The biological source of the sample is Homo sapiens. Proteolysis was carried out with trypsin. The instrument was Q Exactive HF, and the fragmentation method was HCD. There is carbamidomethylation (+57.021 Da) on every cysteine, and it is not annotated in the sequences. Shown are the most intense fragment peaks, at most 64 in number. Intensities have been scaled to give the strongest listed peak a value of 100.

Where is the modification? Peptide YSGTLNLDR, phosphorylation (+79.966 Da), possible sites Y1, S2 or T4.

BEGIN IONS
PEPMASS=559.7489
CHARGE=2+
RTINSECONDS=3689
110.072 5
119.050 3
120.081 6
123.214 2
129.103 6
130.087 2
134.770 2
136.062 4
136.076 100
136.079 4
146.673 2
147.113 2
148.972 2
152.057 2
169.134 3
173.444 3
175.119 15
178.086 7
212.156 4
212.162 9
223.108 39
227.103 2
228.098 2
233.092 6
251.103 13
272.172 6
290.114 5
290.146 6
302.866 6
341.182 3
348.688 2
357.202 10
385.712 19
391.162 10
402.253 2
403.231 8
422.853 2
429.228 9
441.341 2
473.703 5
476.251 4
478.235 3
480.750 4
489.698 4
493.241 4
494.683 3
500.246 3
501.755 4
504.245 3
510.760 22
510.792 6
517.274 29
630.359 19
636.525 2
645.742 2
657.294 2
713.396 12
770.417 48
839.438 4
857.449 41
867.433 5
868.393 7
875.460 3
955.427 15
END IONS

YSGT[Phospho]LNLDR, with T4 as the site. The modification must be on T4, not on S2, to fit b(2) at 251.103 and y(7) at 868.393. For b(2) at 251.103, y(7) at 868.393 and y(8) at 955.427, T4 gives a match and placement on Y1 gives none.

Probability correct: 99%
Annotated peaks:
136.076 Y immonium
770.417 y(7)-H3PO4
857.449 y(8)-H3PO4
223.108 a(2)
517.274 y(4)
510.760 prec-H3PO4²⁺
385.712 y(7)-H3PO4²⁺
630.359 y(5)
955.427 y(8)
175.119 y(1)
251.103 b(2)
713.396 y(6)-H3PO4
391.162 b(4)-H3PO4
357.202 y(6)-H3PO4²⁺
429.228 y(8)-H3PO4²⁺
403.231 y(3)
868.393 y(7)
233.092 b(2)-H2O
290.146 y(2)
290.114 b(3)-H2O
500.246 y(4)-NH3
504.245 b(5)-H3PO4